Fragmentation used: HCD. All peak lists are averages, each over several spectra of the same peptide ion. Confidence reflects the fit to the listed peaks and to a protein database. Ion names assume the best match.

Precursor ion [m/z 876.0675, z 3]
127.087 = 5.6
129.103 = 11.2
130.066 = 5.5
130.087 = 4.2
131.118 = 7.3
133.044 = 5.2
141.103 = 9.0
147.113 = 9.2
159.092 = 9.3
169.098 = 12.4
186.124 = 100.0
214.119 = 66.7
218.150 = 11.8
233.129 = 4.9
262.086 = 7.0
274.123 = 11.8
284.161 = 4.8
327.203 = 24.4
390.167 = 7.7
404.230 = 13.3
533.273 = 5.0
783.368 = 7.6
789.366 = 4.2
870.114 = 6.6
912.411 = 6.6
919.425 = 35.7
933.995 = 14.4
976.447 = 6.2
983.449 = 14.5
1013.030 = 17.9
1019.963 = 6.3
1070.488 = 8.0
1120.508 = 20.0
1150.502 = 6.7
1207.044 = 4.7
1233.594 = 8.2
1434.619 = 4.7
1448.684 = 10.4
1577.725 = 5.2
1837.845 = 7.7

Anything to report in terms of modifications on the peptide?
Yes. To be listed: carbamidomethylation on C4.

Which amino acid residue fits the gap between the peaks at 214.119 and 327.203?
gap=113.084; residue=leucine or isoleucine (L/I); residue mass=113.084

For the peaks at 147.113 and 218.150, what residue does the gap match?
The two peaks differ by 71.037; this matches alanine (A), residue mass 71.037.

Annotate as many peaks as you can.
147.113 = y1 +K | 218.150 = y2 +A | 404.230 = y3 +W | 533.273 = y4 +E | 783.368 = y6 +SY | 912.411 = y7 +E | 983.449 = y8 +A | 1120.508 = y9 +H | 1233.594 = y10 +L | 1448.684 = y12 +SQ | 1577.725 = y13 +E | 1837.845 = y15 +PY | 919.425 = y15++ | 976.447 = y16++ +N | 1019.963 = y17++ +S | 1070.488 = y18++ +T | 1150.502 = y19++ +C(+57.02) | 1207.044 = y20++ +L | 214.119 = b2 +NV | 327.203 = b3 +L | 129.103 = y1-H2O | 130.087 = y1-NH3 | 186.124 = a2 | 262.086 = int. C(+57.02)T | 274.123 = int. LC(+57.02) | 390.167 = int. PYE | 133.044 = immonium C(cam) | 159.092 = immonium W

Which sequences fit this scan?
NVLC(+57.02)TSNPYESQLHAESYEWAK
Certainty: 0.99
Next best: n/a

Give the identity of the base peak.
Peak m/z 186.124 -> a2: the first 2 residues (NV), charge 1+, minus CO.

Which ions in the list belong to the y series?
y1, y2, y3, y4, y6, y7, y8, y9, y10, y12, y13, y15, y16, y17, y18, y19 and y20.